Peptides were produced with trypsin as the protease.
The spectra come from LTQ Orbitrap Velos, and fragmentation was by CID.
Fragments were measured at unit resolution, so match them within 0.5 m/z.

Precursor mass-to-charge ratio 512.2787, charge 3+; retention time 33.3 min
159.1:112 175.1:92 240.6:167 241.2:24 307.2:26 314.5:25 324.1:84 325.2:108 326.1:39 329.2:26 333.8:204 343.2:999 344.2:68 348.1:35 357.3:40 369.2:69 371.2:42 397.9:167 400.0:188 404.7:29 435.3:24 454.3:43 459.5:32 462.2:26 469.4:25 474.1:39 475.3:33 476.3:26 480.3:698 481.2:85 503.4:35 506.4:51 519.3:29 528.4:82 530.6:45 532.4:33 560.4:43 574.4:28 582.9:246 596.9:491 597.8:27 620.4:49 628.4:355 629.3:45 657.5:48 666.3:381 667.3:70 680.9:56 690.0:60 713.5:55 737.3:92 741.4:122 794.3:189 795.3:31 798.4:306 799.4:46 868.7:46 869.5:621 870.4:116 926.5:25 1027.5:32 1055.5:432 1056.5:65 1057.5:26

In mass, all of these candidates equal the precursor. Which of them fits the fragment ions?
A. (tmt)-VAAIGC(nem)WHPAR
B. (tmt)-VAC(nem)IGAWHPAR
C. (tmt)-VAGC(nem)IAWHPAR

Answer: B ((tmt)-VAC(nem)IGAWHPAR).

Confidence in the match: 99%
Ion assignments:
175.1  y1
343.2  y3
480.3  y4
240.6  y4(2+)
666.3  y5
333.8  y5(2+)
737.3  y6
369.2  y6(2+)
794.3  y7
397.9  y7(2+)
454.3  y8(2+)
329.2  b1
628.4  b3
741.4  b4
798.4  b5
400.0  b5(2+)
869.5  b6
435.3  b6(2+)
1055.5  b7
528.4  b7(2+)
596.9  b8(2+)
680.9  b10(2+)
325.2  y3-18
462.2  y4-18
159.1  immonium W
481.2  y4+i
629.3  b3+i
667.3  y5+i
795.3  y7+i
799.4  b5+i
870.4  b6+i
1056.5  b7+i